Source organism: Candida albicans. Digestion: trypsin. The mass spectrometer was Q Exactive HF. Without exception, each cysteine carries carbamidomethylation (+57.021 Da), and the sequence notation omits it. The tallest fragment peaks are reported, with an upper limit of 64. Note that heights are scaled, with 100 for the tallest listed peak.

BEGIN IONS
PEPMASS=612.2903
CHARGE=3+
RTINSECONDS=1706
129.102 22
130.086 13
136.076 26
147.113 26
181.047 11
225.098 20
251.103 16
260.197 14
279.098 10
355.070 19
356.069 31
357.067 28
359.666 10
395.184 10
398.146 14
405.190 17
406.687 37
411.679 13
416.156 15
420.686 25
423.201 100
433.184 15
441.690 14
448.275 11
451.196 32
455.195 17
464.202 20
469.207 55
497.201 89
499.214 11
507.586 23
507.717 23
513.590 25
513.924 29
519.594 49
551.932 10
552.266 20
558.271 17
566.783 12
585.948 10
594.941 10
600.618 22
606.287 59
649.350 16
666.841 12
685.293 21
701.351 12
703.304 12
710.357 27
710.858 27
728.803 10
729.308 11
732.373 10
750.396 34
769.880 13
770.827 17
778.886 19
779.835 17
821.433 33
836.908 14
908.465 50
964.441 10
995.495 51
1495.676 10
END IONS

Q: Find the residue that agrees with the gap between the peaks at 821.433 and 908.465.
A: The interval measures 87.032 and matches serine (S), residue mass 87.032.

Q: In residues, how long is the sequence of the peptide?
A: Residue count: 17.

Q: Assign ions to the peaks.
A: p-H2O^3 = 606.29, y10 = 995.50, y9 = 908.47, y15^3 = 519.59, y7 = 750.40, y8 = 821.43, y14^2 M+1 = 710.86, y14^2 = 710.36, Y immonium = 136.08, y1 = 147.11, b7^2 = 420.69, b9^2 = 507.72, y1-H2O = 129.10, b6-H2O = 685.29, b8^2 = 464.20, int(HS) = 225.10, y15^2 = 778.89, y11-NH3^2 = 558.27, b8-H2O^2 = 455.20, y6 = 649.35, a2 = 251.10, b3 = 416.16, y2 = 260.20, b3-H2O = 398.15, y15-H2O^2 = 769.88, y1-NH3 = 130.09, b7-H2O^2 = 411.68, b6 = 703.30, y14-H2O^2 = 701.35, y11^2 = 566.78, y13^2 = 666.84, b14-H2O^2 M+1 = 729.31, y4 = 448.28, b14-H2O^2 = 728.80, b2 = 279.10

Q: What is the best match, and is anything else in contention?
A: YDHSLSHSSATNSSTIK
Reliability: 99%